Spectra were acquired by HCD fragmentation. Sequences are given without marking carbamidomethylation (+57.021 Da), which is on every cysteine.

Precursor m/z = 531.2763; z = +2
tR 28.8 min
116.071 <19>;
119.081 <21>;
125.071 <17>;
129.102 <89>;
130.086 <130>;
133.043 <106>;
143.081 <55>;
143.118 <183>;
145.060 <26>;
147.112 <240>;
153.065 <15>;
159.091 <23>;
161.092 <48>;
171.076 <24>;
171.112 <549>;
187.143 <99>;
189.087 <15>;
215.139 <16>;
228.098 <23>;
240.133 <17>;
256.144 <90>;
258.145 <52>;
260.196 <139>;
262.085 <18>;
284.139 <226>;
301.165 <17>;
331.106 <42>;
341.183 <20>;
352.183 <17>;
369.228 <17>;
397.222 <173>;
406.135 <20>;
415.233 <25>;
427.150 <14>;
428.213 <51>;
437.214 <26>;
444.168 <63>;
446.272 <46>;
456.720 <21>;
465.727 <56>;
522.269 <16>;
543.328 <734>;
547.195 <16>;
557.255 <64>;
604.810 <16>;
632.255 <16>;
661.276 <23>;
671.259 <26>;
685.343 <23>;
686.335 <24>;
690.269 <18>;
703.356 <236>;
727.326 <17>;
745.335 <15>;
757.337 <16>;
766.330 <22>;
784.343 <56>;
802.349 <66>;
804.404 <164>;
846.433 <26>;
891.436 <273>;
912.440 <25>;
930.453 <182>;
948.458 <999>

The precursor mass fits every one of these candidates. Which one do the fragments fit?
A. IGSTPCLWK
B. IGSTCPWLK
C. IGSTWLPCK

B
Looking at matched b and y ions, we get 9 for A, 12 for B and 8 for C.

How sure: 0.99
Annotation:
948.46 → y8
543.33 → y4
171.11 → b2
891.44 → y7
147.11 → y1
703.36 → y5
284.14 → int PW
143.12 → a2
930.45 → y8-H2O
397.22 → int PWL
804.40 → y6
260.20 → y2
130.09 → y1-NH3
133.04 → C(cam) immonium
256.14 → int PW-CO
129.10 → y1-H2O
802.35 → b7
557.26 → int CPWL
444.17 → int CPW
784.34 → b7-H2O
465.73 → y8-H2O²⁺
258.15 → b3
161.09 → int ST-CO
446.27 → y3
145.06 → int GS
437.21 → y7-H2O²⁺
171.08 → int ST-H2O
686.34 → y5-NH3
159.09 → W immonium
406.14 → int GSTC
341.18 → b4-H2O
262.09 → int TC
352.18 → y5²⁺
240.13 → b3-H2O
522.27 → precursor-H2O²⁺
189.09 → int ST